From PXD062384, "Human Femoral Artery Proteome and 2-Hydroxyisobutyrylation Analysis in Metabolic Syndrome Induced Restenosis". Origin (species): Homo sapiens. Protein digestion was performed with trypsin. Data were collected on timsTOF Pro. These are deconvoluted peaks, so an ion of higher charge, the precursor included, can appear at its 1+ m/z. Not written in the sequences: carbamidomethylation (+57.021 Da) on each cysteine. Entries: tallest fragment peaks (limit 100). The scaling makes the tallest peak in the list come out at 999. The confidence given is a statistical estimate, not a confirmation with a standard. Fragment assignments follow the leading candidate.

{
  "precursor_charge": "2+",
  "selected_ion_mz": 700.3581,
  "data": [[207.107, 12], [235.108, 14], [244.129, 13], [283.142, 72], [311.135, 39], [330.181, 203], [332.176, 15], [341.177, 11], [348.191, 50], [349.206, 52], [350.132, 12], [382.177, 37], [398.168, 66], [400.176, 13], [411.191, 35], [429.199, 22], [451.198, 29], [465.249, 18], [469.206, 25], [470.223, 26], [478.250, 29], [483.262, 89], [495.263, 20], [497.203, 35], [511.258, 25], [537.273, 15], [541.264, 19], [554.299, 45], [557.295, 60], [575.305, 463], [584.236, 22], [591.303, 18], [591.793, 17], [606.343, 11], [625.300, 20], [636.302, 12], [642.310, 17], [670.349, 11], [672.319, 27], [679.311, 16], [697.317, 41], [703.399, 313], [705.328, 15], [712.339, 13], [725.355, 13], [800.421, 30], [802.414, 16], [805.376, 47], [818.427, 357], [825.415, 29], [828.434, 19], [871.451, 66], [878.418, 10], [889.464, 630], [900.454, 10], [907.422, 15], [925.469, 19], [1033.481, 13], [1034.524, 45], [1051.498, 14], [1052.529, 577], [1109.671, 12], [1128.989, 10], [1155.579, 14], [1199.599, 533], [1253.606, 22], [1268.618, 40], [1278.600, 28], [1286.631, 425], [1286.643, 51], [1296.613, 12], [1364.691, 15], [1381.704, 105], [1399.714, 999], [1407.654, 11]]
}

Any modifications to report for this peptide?
No reportable modification.

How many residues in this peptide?
The peptide has 12 residues.

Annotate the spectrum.
349.206: y3; 478.250: y4; 575.305: y5; 703.399: y6; 818.427: y7; 889.464: y8; 1052.529: y9; 1199.599: y10; 1286.631: y11; 348.191: b3; 511.258: b4; 697.317: b6; 825.415: b7; 1051.498: b9; 1253.606: b11; 332.176: y3-NH3; 557.295: y5-H2O; 800.421: y7-H2O; 871.451: y8-H2O; 1034.524: y9-H2O; 591.303: y10-H2O 2+; 591.793: y10-NH3 2+; 1268.618: y11-H2O; 330.181: b3-H2O; 679.311: b6-H2O; 483.262: a4; 1399.714: prec; 235.108: internal SF; 244.129: internal DK; 382.177: internal FYA; 429.199: internal PETT; 469.206: internal SFYA; 470.223: internal DKPE; 497.203: internal FYAD

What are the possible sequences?
LSFYADKPETTK
ID confidence: very high, 99%
Alternative assignments: none

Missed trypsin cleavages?
Zero missed sites.

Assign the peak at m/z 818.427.
m/z 818.427 is due to y7, that is, the last 7 residues (DKPETTK), charge 1+.

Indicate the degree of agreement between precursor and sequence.
We calculate m/z 700.3588, so the error is -1.0 ppm.